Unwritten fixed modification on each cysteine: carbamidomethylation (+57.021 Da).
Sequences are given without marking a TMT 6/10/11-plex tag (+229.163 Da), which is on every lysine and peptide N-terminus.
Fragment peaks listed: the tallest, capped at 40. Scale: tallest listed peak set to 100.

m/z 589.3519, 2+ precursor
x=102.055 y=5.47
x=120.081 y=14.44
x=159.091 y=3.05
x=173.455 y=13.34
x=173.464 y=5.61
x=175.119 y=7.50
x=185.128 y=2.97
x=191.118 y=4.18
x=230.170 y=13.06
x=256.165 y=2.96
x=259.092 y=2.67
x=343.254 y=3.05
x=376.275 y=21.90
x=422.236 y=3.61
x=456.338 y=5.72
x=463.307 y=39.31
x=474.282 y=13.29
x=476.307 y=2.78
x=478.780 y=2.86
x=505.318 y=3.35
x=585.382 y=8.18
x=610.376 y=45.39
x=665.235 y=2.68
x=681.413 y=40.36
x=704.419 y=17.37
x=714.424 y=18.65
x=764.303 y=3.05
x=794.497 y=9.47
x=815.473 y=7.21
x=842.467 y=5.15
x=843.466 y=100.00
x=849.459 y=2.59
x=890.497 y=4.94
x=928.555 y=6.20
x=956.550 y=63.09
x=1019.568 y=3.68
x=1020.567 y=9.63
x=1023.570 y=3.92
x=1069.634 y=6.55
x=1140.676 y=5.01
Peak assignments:
y1 +R 175.119
y3 +WL 474.282
y6 +FLD 849.459
b2 +VF 476.307
b4 +LD 704.419
b5 +W 890.497
imm. F 120.081
imm. W 159.091
intact tag 230.170
Likeliest peptide: VFLDWLR (fairly confident)
Elemental formula: C55[13C]4H89N12[15N]O12; Mass error: +2.9 ppm; Intensity explained: 15%; Cleavages seen: 5 of 6; Protein match: Nonsense-mediated mRNA decay factor SMG5 (SMG5, Q9UPR3)

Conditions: Source organism: Homo sapiens. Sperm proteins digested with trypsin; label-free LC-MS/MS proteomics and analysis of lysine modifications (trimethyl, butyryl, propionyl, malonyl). Sample details: material: sperm from semen; clinical group: normal. Peptides were generated by digestion with trypsin. Instrument and fragmentation method: Orbitrap Fusion, HCD.